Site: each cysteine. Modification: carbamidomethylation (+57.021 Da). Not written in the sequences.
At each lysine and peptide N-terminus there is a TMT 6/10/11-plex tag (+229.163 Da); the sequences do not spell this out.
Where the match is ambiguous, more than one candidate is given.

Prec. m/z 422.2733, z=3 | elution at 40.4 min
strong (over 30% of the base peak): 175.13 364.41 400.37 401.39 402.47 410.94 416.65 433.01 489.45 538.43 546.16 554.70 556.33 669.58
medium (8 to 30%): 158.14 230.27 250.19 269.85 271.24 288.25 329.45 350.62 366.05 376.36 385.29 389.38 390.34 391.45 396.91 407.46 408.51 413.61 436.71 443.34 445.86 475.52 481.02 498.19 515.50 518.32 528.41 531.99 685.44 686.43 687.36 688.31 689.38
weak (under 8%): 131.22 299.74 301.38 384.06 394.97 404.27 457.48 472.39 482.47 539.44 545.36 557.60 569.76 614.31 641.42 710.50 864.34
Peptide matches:
  IRVEHIIR, near certain, 99%
Modified residues: only the fixed ones; Protein match: IST1 homolog (IST1, P53990); Position in protein: 54-61; Organism: Homo sapiens; Residues whose order the peaks leave open: I1-R2
Annotated peaks: 175.13 [y1]; 288.25 [y2]; 538.43 [y4]; 269.85 [y4++]; 384.06 [y6++]; 299.74 [b3++]; 364.41 [b4++]; 433.01 [b5++]; 489.45 [b6++]; 546.16 [b7++]; 158.14 [y1-NH3]; 271.24 [y2-NH3]; 482.47 [b2-NH3]; 710.50 [b4-NH3]; 416.65 [parent-H2O+++]; 539.44 [y4 isotope]

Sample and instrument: The sample originates from Homo sapiens. Conditions of this sample: run type: fraction series; material: hiPSC-derived pancreatic endocrine cells and adult pancreatic islets (mixed in TMT pool); extract: basic pH reversed-phase peptide fraction. The proteins were cleaved with trypsin. These are CID spectra acquired on Orbitrap Fusion. Fragment masses are of low resolution, good to about 0.5 m/z.